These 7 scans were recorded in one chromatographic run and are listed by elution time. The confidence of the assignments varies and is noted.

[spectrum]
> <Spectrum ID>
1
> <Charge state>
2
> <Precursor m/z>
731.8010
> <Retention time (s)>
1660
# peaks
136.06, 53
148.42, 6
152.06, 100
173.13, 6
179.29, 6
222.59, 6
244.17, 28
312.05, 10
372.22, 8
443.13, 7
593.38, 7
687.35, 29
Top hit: VTSSM[Oxidation]SS[Phospho]PSMQPK (prob. 40%); or VTSS[Phospho]M[Oxidation]SSPSMQPK (prob. 15%); or VTSSM[Oxidation]S[Phospho]SPSMQPK (prob. 10%); or VTS[Phospho]SM[Oxidation]SSPSMQPK (prob. 10%)
The doubt is over which residue is modified.
Observed mass: 1461.587 Da
Fragment ions (best match): y2 244.17; y3 372.22; y6 687.35; a2 173.13

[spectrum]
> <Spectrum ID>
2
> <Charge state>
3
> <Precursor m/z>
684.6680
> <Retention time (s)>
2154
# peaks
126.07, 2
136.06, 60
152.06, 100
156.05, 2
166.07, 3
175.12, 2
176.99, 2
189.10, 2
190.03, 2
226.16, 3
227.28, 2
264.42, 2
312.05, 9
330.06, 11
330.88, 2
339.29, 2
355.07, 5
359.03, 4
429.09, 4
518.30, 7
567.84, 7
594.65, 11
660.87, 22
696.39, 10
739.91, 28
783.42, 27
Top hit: AT[Phospho]SFSSAGEVPKPRPPSTR (prob. 50%); or ATS[Phospho]FSSAGEVPKPRPPSTR (prob. 35%)
The doubt is over which residue is modified.
Protein match: Zinc finger protein 185 (ZNF185, O15231) | Observed mass: 2050.982 Da
Fragment ions (best match): y1 175.12; y9^2 518.30; y10^2 567.84; y12^2 660.87; y13^2 696.39; y14^2 739.91; y15^2 783.42

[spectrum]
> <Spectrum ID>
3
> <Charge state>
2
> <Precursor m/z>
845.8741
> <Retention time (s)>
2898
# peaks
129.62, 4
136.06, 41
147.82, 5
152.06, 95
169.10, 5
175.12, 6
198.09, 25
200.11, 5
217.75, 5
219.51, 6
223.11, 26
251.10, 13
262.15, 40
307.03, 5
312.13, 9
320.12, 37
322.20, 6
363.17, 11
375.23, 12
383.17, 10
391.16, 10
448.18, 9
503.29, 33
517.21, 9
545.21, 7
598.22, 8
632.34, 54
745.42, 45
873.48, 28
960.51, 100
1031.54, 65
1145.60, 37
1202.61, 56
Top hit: SYS[Phospho]AGNASQLEQLSR (prob. 98%)
Precursor mass error: -1.4 ppm | Explained intensity: 69% | Protein match: KN motif and ankyrin repeat domain-containing protein 1 (KANK1, Q14678) | Observed mass: 1689.734 Da
Fragment ions: y1 175.12; y2 262.15; y3 375.23; y4 503.29; y5 632.34; y6 745.42; y7 873.48; y8 960.51; y9 1031.54; y10 1145.60; y11 1202.61; b2 251.10; b3-H3PO4 320.12; b4-H3PO4 391.16; b5-H3PO4 448.18; a2 223.11

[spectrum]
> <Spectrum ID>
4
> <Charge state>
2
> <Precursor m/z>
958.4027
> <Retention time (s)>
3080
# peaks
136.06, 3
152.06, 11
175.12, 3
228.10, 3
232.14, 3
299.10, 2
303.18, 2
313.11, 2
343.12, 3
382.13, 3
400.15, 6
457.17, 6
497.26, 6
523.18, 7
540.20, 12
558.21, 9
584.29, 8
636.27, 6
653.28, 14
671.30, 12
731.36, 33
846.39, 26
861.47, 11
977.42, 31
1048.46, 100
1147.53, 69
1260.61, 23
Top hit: SAS[Phospho]DNTLVAMDFSGHAGR (prob. 65%); or S[Phospho]ASDNTLVAMDFSGHAGR (prob. 30%)
The doubt is over which residue is modified.
Protein match: Growth factor receptor-bound protein 7 (GRB7, Q14451) | Observed mass: 1914.791 Da
Fragment ions (best match): y1 175.12; y2 232.14; y3 303.18; y5 497.26; y6 584.29; y7 731.36; y8 846.39; y9 977.42; y10 1048.46; y11 1147.53; y12 1260.61; b3-H3PO4 228.10; b4-H3PO4 343.12; b5-H3PO4 457.17; b6-H3PO4 558.21; b7-H3PO4 671.30

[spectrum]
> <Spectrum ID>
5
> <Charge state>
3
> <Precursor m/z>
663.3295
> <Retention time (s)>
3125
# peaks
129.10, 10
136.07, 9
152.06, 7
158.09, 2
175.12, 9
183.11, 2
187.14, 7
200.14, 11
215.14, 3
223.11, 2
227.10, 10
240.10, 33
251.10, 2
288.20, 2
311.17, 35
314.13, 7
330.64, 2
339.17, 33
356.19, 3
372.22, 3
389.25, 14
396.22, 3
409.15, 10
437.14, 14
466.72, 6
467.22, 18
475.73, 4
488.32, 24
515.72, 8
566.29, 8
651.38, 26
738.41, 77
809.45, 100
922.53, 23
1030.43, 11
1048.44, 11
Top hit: AKS[Phospho]PTPESSTIASYVTLR (prob. 35%); or AKSPT[Phospho]PESSTIASYVTLR (prob. 30%); or AKSPTPES[Phospho]STIASYVTLR (prob. 20%); or AKSPTPESS[Phospho]TIASYVTLR (prob. 5%)
The doubt is over which residue is modified.
Protein match: Pleckstrin homology domain-containing family A member 5 (PLEKHA5, Q9HAU0) | Observed mass: 1986.967 Da
Fragment ions (best match): y1 175.12; y2 288.20; y3 389.25; y4 488.32; y5 651.38; y6 738.41; y7 809.45; y8 922.53; b2 200.14; y1-NH3 158.09; y3-NH3 372.22; y7-H2O^2 396.22; b2-NH3 183.11; b10-H2O 1048.44; int(TI-CO) 187.14; int(TI) 215.14; int(SY-CO) 223.11; int(PE) 227.10; int(SY) 251.10; int(PES) 314.13

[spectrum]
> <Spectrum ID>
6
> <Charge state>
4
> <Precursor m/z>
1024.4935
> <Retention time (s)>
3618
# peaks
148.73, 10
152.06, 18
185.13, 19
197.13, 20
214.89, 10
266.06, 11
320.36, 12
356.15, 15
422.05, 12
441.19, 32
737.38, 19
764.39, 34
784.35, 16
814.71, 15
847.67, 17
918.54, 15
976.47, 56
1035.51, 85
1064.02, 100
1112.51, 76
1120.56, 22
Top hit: LAEAPSPAPTPSPTPVEDLGPQTSTSPGRLS[Phospho]PDFAEELR (prob. 25%); or LAEAPSPAPTPSPTPVEDLGPQTSTS[Phospho]PGRLSPDFAEELR (prob. 20%); or LAEAPSPAPTPSPTPVEDLGPQTS[Phospho]TSPGRLSPDFAEELR (prob. 5%)
The doubt is over which residue is modified.
Observed mass: 4093.945 Da
Fragment ions (best match): y6 764.39; y8 976.47; b2 185.13; b8 737.38; y19-H3PO4^2 1035.51; y20-H3PO4^2 1064.02; y21-H3PO4^2 1120.56; int(PV) 197.13; int(PVED) 441.19

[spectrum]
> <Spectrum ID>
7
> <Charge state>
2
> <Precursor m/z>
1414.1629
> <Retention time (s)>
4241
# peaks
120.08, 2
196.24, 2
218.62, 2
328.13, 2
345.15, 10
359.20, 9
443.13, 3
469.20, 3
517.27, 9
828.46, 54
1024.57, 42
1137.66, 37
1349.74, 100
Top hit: S[Phospho]QFFEQGSSDSVVPDLPVPTISAPSR (prob. 85%)
Precursor mass error: -0.0 ppm | Explained intensity: 97% | Protein match: LIM domain only protein 7 (LMO7, Q8WWI1) | Observed mass: 2826.311 Da
Fragment ions: y3 359.20; y5 517.27; y8 828.46; y10 1024.57; y11 1137.66; y13 1349.74; b3 443.13; b3-H3PO4 345.15; Imm-F 120.08

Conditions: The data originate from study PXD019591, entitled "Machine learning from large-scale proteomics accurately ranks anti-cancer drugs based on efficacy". Biological source: Homo sapiens. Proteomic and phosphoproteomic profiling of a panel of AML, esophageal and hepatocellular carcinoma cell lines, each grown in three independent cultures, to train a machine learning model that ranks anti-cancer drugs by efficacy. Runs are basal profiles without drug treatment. Recorded for this sample: material: cancer cell line. Protease: trypsin. MS/MS acquired on Q Exactive Plus.